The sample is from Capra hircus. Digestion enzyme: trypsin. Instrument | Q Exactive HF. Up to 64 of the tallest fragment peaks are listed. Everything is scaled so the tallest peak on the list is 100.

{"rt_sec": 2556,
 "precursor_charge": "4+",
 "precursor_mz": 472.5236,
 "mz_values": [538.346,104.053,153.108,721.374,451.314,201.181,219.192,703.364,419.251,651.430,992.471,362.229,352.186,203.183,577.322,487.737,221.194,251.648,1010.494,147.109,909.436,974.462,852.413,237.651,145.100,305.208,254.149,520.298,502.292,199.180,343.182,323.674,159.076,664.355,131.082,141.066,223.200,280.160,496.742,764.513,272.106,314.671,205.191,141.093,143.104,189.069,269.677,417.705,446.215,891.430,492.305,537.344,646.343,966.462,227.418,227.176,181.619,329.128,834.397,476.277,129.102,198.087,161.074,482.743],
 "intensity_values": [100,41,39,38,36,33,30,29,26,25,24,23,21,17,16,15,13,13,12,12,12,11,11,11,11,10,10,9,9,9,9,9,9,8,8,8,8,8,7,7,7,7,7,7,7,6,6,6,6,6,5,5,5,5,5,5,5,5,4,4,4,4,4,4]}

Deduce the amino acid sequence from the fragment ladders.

With m/z 472.5236 and charge 4+, the precursor has a neutral mass of 1886.065 Da.

The y ions, taken from the C-terminus, build up from water plus a proton (19.018):
y1 451.314: +432.296 = K(+304.21)
y2 538.346: +87.032 = S
y3 651.430: +113.084 = L/I
y4 764.513: +113.083 = L/I
Step from the last y ion to MH+: 1122.56 = unidentified residues

Reading the b ions from the N-terminus, with a proton (1.007) as the start:
b1 362.229: +361.222 = G with the terminal +304.21
b2 419.251: +57.022 = G
b3 520.298: +101.047 = T
b4 577.322: +57.024 = G
b5 664.355: +87.033 = S
b6 721.374: +57.019 = G
b7 852.413: +131.039 = M
b8 909.436: +57.023 = G
b9 1010.494: +101.058 = T

From b 1010.494, y 764.513 and the neutral mass: 113.07 = L/I

The matched peptide is [iTRAQ8plex]-GGTGSGMGTLLISK[iTRAQ8plex], calculated mass 1886.076 Da. Caveat: nothing in these steps tells L from I.

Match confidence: 0.99
Assigned peaks: 451.314 (y1); 538.346 (y2); 269.677 (y2^2+); 651.430 (y3); 764.513 (y4); 362.229 (b1); 419.251 (b2); 520.298 (b3); 577.322 (b4); 664.355 (b5); 721.374 (b6); 852.413 (b7); 909.436 (b8); 1010.494 (b9); 502.292 (b3-H2O); 646.343 (b5-H2O); 703.364 (b6-H2O); 834.397 (b7-H2O); 891.430 (b8-H2O); 992.471 (b9-H2O); 492.305 (a3); 131.082 (int GT-CO); 141.066 (int GT-H2O); 159.076 (int GT); 161.074 (int GM-CO); 189.069 (int GM); 199.180 (int LL-CO); 227.176 (int LL); 104.053 (M immonium); 305.208 (intact tag)